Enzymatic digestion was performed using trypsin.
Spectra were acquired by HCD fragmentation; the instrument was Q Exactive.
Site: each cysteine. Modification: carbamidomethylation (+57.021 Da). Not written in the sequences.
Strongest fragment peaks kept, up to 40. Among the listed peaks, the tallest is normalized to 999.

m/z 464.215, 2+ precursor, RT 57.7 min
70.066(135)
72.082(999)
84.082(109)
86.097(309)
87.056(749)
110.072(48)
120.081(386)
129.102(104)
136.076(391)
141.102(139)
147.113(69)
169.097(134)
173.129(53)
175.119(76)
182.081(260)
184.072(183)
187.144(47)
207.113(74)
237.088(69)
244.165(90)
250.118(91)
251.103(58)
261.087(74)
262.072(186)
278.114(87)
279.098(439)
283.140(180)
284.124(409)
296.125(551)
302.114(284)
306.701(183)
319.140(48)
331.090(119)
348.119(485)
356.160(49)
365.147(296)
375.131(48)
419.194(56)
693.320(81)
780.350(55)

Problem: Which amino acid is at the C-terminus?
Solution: Lysine, i.e. K.

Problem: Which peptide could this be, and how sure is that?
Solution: FSGNDYPK (prob. 0.95)

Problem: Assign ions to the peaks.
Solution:
imm(P) 70.066
imm(K-NH3) 84.082
imm(N) 87.056
imm(F) 120.081
y1-H2O 129.102
imm(Y) 136.076
y1 147.113
a2 207.113
y2 244.165
y6 693.320
y7 780.350